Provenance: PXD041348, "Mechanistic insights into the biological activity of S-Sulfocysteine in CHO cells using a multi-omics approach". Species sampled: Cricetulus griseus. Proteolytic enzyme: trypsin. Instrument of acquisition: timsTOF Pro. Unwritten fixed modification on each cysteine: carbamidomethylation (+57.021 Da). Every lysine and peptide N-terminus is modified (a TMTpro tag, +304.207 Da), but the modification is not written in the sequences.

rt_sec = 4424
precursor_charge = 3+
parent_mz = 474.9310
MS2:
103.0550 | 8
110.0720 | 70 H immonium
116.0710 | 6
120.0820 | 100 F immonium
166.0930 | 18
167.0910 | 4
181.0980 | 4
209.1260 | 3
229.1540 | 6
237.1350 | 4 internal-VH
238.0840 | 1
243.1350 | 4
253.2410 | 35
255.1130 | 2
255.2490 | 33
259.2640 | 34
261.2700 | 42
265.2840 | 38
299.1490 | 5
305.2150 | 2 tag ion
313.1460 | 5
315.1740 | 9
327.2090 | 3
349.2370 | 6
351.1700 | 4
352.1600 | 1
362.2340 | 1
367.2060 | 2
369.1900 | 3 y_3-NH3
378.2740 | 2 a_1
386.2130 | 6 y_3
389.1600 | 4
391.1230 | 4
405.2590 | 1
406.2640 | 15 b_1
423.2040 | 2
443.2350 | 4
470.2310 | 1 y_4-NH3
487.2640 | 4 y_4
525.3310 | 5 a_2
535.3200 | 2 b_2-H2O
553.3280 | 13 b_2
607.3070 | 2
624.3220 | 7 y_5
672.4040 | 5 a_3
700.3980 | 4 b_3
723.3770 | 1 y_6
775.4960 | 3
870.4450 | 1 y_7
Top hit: TFFVHTPNR (confidence 99%)
Modified residues: only the fixed ones | Theoretical neutral mass: 1421.7740 Da | Cleavages seen: 6 of 8 | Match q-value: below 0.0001 | Neutral mass: 1421.771 Da